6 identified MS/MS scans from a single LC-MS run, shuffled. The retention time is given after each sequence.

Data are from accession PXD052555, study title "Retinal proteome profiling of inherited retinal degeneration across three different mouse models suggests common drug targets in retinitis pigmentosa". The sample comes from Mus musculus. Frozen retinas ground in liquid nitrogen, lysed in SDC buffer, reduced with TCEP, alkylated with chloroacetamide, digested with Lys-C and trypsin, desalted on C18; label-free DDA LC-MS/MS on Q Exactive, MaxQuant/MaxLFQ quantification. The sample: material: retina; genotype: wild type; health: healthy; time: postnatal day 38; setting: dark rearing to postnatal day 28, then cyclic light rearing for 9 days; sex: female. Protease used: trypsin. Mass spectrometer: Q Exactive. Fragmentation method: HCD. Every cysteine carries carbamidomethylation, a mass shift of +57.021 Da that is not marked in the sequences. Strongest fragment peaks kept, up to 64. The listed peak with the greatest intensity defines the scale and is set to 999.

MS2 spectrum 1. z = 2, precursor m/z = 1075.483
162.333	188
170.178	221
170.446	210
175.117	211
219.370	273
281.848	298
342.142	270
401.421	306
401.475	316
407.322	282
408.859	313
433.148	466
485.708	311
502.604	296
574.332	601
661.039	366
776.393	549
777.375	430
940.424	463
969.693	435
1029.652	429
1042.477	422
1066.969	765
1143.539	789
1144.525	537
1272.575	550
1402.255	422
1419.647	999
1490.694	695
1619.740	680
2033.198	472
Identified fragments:
y12	1419.65
y10	1143.54
precursor-NH3++	1066.97
y13	1490.69
y5	574.33
y11	1272.58
y7	776.39
b4	433.15
y9	1042.48
y1	175.12
Likeliest peptide: SGQCVQAFETHESDVNSVR [99%]
Eluted at 57.7 min

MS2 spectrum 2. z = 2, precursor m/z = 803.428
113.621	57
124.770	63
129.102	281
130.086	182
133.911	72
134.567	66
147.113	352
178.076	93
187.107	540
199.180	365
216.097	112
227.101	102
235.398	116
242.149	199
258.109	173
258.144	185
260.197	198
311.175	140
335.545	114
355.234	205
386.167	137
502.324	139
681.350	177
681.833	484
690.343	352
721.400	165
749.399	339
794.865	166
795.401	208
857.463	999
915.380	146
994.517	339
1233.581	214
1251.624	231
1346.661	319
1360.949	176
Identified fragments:
y7	857.46
y11-NH3++	681.83
a2	199.18
y11++	690.34
y1	147.11
y8	994.52
b6	749.40
b11	1346.66
y1-H2O	129.10
y10	1251.62
b10	1233.58
b3	355.23
IQ internal	242.15
y2	260.20
y1-NH3	130.09
QE internal	258.11
a6	721.40
y4	502.32
QEQ internal	386.17
PE internal	227.10
Likeliest peptide: LIQEQHPEEELIK [99%]
Eluted at 58.1 min

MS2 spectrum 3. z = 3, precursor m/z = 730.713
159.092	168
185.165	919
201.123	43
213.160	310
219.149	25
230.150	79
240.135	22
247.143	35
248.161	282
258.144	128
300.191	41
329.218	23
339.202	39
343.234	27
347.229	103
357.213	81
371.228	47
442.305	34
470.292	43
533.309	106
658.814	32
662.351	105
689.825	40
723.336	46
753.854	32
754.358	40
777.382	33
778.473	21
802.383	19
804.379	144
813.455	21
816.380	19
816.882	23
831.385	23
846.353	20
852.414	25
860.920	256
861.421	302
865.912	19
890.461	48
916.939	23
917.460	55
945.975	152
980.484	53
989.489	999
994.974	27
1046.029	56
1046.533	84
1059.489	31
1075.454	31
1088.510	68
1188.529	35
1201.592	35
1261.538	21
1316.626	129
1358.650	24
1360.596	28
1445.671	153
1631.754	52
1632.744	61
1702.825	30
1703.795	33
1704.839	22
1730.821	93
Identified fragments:
y17++	989.49
a2	185.17
b2	213.16
y14++ M+1	861.42
y2	248.16
y14++	860.92
W immonium	159.09
y16++	945.98
y13++	804.38
ISG internal	258.14
y4	533.31
y5	662.35
y3	347.23
y18++ M+1	1046.53
b4	357.21
y2-H2O	230.15
y18++	1046.03
y15++	917.46
y17-H2O++	980.48
y7	890.46
ISGI internal	371.23
IS internal	201.12
b5	470.29
b3	300.19
y11++	689.83
y12++ M+1	754.36
b4-H2O	339.20
a5	442.31
y14-NH3	1703.80
y6	777.38
y12++	753.85
y14-H2O	1702.83
y14-NH3++	852.41
y3-H2O	329.22
ISG-H2O internal	240.14
Likeliest peptide: VISGILTQGRCDIDEWVTK [99%]
Eluted at 111.2 min

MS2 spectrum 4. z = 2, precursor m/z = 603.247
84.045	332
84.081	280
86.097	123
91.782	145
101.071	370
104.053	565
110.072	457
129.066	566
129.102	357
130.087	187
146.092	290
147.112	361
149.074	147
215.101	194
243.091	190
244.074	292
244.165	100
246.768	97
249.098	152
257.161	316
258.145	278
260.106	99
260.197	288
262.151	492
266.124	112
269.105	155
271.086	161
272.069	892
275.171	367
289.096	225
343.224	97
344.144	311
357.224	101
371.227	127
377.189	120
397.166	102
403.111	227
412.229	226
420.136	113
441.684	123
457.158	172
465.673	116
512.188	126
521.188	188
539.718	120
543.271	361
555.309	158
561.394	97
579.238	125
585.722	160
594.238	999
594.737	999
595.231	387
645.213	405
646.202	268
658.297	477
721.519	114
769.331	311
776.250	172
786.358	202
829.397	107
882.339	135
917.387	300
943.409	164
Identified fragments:
precursor-H2O++	594.24
precursor-NH3++	594.74
b2-NH3	272.07
M immonium	104.05
y5	658.30
H immonium	110.07
b5-H2O	645.21
a1	101.07
y2	275.17
y1	147.11
y4	543.27
y1-H2O	129.10
Q-NH3 immonium	84.05
y2-H2O	257.16
y6-NH3	769.33
y7	917.39
K-NH3 immonium	84.08
y2-NH3	258.15
b5-NH3	646.20
b3-NH3	403.11
y3	412.23
b2	289.10
y6	786.36
b8-H2O++	521.19
y1-NH3	130.09
b7-H2O++	457.16
b6-H2O	776.25
b2-H2O	271.09
MH internal	269.11
QDMH internal	512.19
b3	420.14
HQ internal	266.12
MHQ internal	397.17
MQ internal	260.11
Likeliest peptide: QCMQDMHQK [99%]
Eluted at 11.5 min

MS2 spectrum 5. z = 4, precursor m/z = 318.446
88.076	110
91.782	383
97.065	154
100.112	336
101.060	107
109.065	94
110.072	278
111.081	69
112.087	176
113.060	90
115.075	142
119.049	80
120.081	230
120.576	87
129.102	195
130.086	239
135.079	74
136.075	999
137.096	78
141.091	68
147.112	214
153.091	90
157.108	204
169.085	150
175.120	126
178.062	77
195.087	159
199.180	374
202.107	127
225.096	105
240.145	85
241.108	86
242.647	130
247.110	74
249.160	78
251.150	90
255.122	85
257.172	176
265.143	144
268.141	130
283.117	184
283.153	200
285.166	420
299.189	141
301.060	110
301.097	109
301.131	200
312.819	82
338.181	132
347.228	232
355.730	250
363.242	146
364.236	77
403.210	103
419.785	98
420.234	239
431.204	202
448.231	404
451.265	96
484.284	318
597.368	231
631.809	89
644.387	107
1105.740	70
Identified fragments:
Y immonium	136.08
b2	285.17
b3	448.23
y4	484.28
H immonium	110.07
y6++	355.73
y1-NH3	130.09
a3	420.23
y3	347.23
y5	597.37
y1	147.11
b3-NH3	431.20
y1-H2O	129.10
R-NH3 immonium	112.09
a2	257.17
y5++	299.19
LHS internal	338.18
y4++	242.65
b2-NH3	268.14
HS internal	225.10
LLHS internal	451.27
LH internal	251.15
LLH internal	364.24
Likeliest peptide: RQYLLLHSLK [99%]
Eluted at 60.9 min

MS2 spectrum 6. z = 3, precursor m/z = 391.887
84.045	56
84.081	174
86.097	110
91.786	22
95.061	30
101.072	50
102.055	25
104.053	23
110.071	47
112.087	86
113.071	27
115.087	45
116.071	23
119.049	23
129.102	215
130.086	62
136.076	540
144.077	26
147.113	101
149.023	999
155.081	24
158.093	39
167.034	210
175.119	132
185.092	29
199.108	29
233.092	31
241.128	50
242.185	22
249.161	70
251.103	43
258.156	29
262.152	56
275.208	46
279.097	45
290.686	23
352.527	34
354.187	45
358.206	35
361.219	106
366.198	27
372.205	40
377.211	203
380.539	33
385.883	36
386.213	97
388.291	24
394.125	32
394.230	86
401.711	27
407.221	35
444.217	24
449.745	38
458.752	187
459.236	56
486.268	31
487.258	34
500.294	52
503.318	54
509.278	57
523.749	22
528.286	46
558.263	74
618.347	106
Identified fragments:
y8++	458.75
y1	175.12
y3	361.22
precursor-NH3+++	386.21
y7++	394.23
R-NH3 immonium	112.09
b5	558.26
E-H2O immonium	84.05
y2	262.15
y4-NH3	500.29
b2-NH3	241.13
y9-NH3++	528.29
y1-NH3	158.09
y8-H2O++	449.75
precursor-H2O+++	385.88
b7++	407.22
y9+++	358.21
b2	258.16
E immonium	102.06
b4	444.22
Likeliest peptide: TREGNVRVSR [99%]
Eluted at 9.0 min